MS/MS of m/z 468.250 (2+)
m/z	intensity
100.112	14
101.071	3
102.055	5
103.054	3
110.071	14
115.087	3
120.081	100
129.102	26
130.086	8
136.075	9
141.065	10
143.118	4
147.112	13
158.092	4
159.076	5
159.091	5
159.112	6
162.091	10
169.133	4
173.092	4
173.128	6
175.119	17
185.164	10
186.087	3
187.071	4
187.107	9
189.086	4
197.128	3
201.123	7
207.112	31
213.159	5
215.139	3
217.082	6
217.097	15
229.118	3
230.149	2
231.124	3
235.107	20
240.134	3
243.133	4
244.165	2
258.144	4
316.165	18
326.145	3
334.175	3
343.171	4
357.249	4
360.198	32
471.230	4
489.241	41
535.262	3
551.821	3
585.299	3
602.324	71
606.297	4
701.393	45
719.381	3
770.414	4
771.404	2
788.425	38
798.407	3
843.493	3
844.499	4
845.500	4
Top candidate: FSVLEGQR - almost certain, 99%
Modified residues: none
Monoisotopic mass: 934.4872 Da
Matched intensity: 72%
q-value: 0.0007
Neutral mass: 934.485 Da
Peak annotations:
100.112	14	?
101.071	3	Imm-Q
102.055	5	Imm-E
103.054	3	?
110.071	14	?
115.087	3	?
120.081	100	Imm-F
129.102	26	?
130.086	8	?
136.075	9	?
141.065	10	?
143.118	4	?
147.112	13	?
158.092	4	y1-NH3
159.076	5	internal-EG-CO
159.091	5	?
159.112	6	internal-SV-CO
162.091	10	?
169.133	4	?
173.092	4	?
173.128	6	?
175.119	17	y1
185.164	10	internal-VL-CO
186.087	3	internal-GQ
187.071	4	internal-EG
187.107	9	internal-SV
189.086	4	?
197.128	3	?
201.123	7	?
207.112	31	a2
213.159	5	internal-VL
215.139	3	internal-LE-CO
217.082	6	?
217.097	15	b2-H2O
229.118	3	?
230.149	2	?
231.124	3	?
235.107	20	b2
240.134	3	?
243.133	4	internal-LE
244.165	2	?
258.144	4	?
316.165	18	b3-H2O
326.145	3	?
334.175	3	b3
343.171	4	y3-NH3
357.249	4	?
360.198	32	y3
471.230	4	y4-H2O
489.241	41	y4
535.262	3	?
551.821	3	?
585.299	3	y5-NH3
602.324	71	y5
606.297	4	?
701.393	45	y6
719.381	3	?
770.414	4	y7-H2O
771.404	2	y7-NH3
788.425	38	y7
798.407	3	?
843.493	3	?
844.499	4	?
845.500	4	?

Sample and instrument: Peptides were generated by digestion with trypsin. Measured on Q Exactive HF-X.